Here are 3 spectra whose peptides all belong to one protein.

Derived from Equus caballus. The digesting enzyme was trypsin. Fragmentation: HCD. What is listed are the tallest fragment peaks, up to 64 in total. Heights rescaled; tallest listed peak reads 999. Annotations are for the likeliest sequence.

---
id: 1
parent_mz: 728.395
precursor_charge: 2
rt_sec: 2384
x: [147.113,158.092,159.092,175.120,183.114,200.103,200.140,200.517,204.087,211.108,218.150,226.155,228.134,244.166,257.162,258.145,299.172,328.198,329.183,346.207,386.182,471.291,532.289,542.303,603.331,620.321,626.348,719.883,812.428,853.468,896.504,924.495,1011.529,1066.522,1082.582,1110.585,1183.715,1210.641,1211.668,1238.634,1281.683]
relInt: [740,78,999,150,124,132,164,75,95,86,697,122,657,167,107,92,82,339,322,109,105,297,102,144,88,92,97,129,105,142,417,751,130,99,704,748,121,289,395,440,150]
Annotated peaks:
- 147.113: y1 +K
- 218.150: y2 +A
- 346.207: y3 +Q
- 532.289: y4 +W
- 603.331: y5 +A
- 228.134: b2 +LN
- 299.172: b3 +A
- 853.468: b8
- 924.495: b9 +A
- 1110.585: b10 +W
- 1238.634: b11 +Q
- 328.198: y3-H2O
- 329.183: y3-NH3
- 211.108: b2-NH3
- 200.140: a2
- 896.504: a9
- 1082.582: a10
- 1210.641: a11
- 719.883: precursor-NH3²⁺
- 200.103: int AQ
- 386.182: int AWQ
- 159.092: immonium W
Candidate peptides: {"LNAQGRVNAWQAK": 0.99}

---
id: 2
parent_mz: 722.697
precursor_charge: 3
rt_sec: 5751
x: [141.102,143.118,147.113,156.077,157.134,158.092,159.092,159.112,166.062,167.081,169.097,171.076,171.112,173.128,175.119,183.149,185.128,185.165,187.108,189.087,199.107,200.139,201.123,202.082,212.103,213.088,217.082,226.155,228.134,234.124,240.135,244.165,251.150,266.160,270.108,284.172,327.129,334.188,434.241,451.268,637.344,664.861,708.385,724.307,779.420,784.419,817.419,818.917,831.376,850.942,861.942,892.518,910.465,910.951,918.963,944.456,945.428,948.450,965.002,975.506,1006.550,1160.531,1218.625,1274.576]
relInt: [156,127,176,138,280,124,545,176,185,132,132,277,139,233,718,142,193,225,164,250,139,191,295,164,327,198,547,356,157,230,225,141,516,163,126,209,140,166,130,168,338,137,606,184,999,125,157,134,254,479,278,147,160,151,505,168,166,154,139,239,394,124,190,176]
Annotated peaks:
- 175.119: y1 +R
- 451.268: y3 +YL
- 637.344: y4 +W
- 708.385: y5 +A
- 779.420: y6 +A
- 1006.550: y8 +NI
- 1218.625: y10 +PD
- 861.942: y14²⁺
- 918.963: y15²⁺ +N
- 975.506: y16²⁺ +I
- 217.082: b2 +TD
- 948.450: b8
- 1160.531: b10 +PD
- 1274.576: b11 +N
- 158.092: y1-NH3
- 434.241: y3-NH3
- 189.087: a2
- 157.134: int IA-CO
- 185.128: int IA
- 200.139: int IN-CO
- 202.082: int NS
- 212.103: int NP
- 213.088: int PD
- 228.134: int IN
- 327.129: int NPD
- 159.092: immonium W
Candidate peptides: {"TDINSFRNPDNIAAWYLR": 0.99}

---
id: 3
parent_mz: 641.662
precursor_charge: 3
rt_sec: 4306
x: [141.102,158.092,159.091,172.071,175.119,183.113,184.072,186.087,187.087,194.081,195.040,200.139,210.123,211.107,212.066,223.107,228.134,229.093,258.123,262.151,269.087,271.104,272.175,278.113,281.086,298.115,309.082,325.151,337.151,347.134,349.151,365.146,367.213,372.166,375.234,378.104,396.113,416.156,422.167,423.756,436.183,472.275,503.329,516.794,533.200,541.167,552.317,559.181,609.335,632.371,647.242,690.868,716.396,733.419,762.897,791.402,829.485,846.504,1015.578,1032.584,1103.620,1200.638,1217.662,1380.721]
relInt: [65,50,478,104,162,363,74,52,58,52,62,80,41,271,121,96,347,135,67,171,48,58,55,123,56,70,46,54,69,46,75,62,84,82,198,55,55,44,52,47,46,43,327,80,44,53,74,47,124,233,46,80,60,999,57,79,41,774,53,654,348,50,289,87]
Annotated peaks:
- 175.119: y1 +R
- 262.151: y2 +S
- 375.234: y3 +L
- 503.329: y4 +K
- 632.371: y5 +E
- 733.419: y6 +T
- 367.213: y6²⁺
- 846.504: y7 +I
- 423.756: y7²⁺
- 1032.584: y8 +W
- 516.794: y8²⁺
- 1103.620: y9 +A
- 552.317: y9²⁺
- 1217.662: y10 +N
- 609.335: y10²⁺
- 1380.721: y11 +Y
- 690.868: y11²⁺
- 762.897: y13²⁺ +GS
- 791.402: y14²⁺ +G
- 228.134: b2 +LN
- 158.092: y1-NH3
- 716.396: y6-NH3
- 1200.638: y10-NH3
- 210.123: b2-H2O
- 211.107: b2-NH3
- 325.151: b3-NH3
- 200.139: a2
- 172.071: int NG
- 186.087: int NA
- 229.093: int NN
- 258.123: int AW
- 278.113: int YN
- 347.134: int SYN-H2O
- 349.151: int YNA
- 365.146: int SYN
- 372.166: int NAW
- 422.167: int GSYN
- 436.183: int SYNA
- 472.275: int ITEK
- 159.091: immonium W
Candidate peptides: {"LNNGGSYNAWITEKLSR": 0.99}

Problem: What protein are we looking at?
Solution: Coagulation factor V (F5, F7DZ01).